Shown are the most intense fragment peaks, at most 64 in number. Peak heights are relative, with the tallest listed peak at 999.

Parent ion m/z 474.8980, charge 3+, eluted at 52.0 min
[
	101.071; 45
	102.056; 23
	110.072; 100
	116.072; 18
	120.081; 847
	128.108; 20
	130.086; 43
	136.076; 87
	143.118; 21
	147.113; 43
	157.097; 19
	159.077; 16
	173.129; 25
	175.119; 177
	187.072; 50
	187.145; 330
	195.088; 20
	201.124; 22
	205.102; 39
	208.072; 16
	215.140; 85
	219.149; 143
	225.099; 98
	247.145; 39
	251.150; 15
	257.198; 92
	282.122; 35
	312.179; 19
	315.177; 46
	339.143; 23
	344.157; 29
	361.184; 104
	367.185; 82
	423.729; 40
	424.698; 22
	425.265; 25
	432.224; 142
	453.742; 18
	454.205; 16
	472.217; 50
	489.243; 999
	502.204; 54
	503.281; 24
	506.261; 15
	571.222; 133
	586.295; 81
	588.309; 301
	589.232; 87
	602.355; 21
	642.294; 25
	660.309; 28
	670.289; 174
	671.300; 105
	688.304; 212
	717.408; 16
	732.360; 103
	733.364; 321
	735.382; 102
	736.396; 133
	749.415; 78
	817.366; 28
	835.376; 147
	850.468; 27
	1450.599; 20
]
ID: SHGGYSVFVGAGER [99%]
Chemical formula: C62H91N19O20; Intensity explained: 68%; Cleavages seen: 11 of 13; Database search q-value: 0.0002; From protein: ATP synthase subunit beta (ATPsynbetaL, Q8T4C4); Order not shown by the fragments: S1-H2, G12-E13
Labelled peaks:
[
	101.071; 45 ?
	102.056; 23 imm E
	110.072; 100 imm H
	116.072; 18 ?
	120.081; 847 imm F
	128.108; 20 ?
	130.086; 43 ?
	136.076; 87 imm Y
	143.118; 21 ?
	147.113; 43 ?
	157.097; 19 internal VG
	159.077; 16 internal GE-CO
	173.129; 25 ?
	175.119; 177 y1
	187.072; 50 internal GE
	187.145; 330 ?
	195.088; 20 internal HG
	201.124; 22 ?
	205.102; 39 ?
	208.072; 16 ?
	215.140; 85 ?
	219.149; 143 internal VF-CO
	225.099; 98 b2
	247.145; 39 internal VF
	251.150; 15 ?
	257.198; 92 ?
	282.122; 35 b3
	312.179; 19 ?
	315.177; 46 ?
	339.143; 23 b4
	344.157; 29 y3-NH3
	361.184; 104 y3
	367.185; 82 ?
	423.729; 40 ?
	424.698; 22 ?
	425.265; 25 ?
	432.224; 142 y4
	453.742; 18 ?
	454.205; 16 ?
	472.217; 50 y5-NH3
	489.243; 999 y5
	502.204; 54 b5
	503.281; 24 ?
	506.261; 15 ?
	571.222; 133 b6-H2O
	586.295; 81 ?
	588.309; 301 y6
	589.232; 87 b6
	602.355; 21 ?
	642.294; 25 ?
	660.309; 28 a7
	670.289; 174 b7-H2O
	671.300; 105 ?
	688.304; 212 b7
	717.408; 16 ?
	732.360; 103 ?
	733.364; 321 ?
	735.382; 102 y7
	736.396; 133 ?
	749.415; 78 ?
	817.366; 28 b8-H2O
	835.376; 147 b8
	850.468; 27 ?
	1450.599; 20 ?
]

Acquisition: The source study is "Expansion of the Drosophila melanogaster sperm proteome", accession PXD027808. Sample from Drosophila melanogaster. Sample conditions: strain: w1118; material: sperm from seminal vesicles; time: 7 days old; medium: cornmeal medium. Enzymatic digestion was performed using trypsin. MS instrument: Q Exactive.